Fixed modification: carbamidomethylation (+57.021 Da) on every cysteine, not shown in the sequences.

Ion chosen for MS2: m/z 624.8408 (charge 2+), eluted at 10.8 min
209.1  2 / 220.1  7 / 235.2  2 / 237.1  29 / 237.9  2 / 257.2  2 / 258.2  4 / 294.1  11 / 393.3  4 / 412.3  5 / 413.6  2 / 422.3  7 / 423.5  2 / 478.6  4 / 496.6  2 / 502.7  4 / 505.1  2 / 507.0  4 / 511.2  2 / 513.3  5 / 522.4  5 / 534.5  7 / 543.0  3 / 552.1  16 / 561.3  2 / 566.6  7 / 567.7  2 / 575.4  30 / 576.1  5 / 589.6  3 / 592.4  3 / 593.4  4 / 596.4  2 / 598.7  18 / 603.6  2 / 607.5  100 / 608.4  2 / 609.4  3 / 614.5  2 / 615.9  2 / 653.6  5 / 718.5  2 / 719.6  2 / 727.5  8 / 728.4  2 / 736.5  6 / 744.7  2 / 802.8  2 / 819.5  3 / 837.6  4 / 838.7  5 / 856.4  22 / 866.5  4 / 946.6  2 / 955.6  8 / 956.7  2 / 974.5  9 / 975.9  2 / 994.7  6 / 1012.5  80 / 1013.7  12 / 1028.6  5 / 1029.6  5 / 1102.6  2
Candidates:
- VHGVETLTHQK (very high, 99%)
PTMs: none | Formula: C54H89N17O17 | Calculated mass: 1247.6622 Da | Precursor error: +3.9 ppm | Share of listed intensity explained: 53% | Neutral mass: 1247.667 Da
Fragment ions: 412.3 -> y3 | 513.3 -> y4 | 727.5 -> y6 | 856.4 -> y7 | 955.6 -> y8 | 1012.5 -> y9 | 575.4 -> y10 2+ | 237.1 -> b2 | 294.1 -> b3 | 393.3 -> b4 | 522.4 -> b5 | 736.5 -> b7 | 974.5 -> b9 | 1102.6 -> b10 | 552.1 -> b10 2+ | 257.2 -> y2-H2O | 258.2 -> y2-NH3 | 609.4 -> y5-NH3 | 718.5 -> b7-H2O | 819.5 -> b8-H2O | 209.1 -> a2 | 615.9 -> prec-H2O 2+ | 728.4 -> y6 isotope | 956.7 -> y8 isotope | 1013.7 -> y9 isotope

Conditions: The study examines how salt (NaCl) concentration in the growth medium affects squalene metabolism in the thraustochytrid Thraustochytrium sp. ATCC 26185. Cells grown at 0 and 5 g/L NaCl were harvested at the point of highest specific squalene productivity and compared by fractionated proteomics. Sample details: organism: Thraustochytrium sp; strain: ATCC 26185; material: cells; treatment: NaCl 0 g/L. Digestion of the proteins employed trypsin. Frag. method: CID. Fragment masses are of low resolution, good to about 0.5 m/z.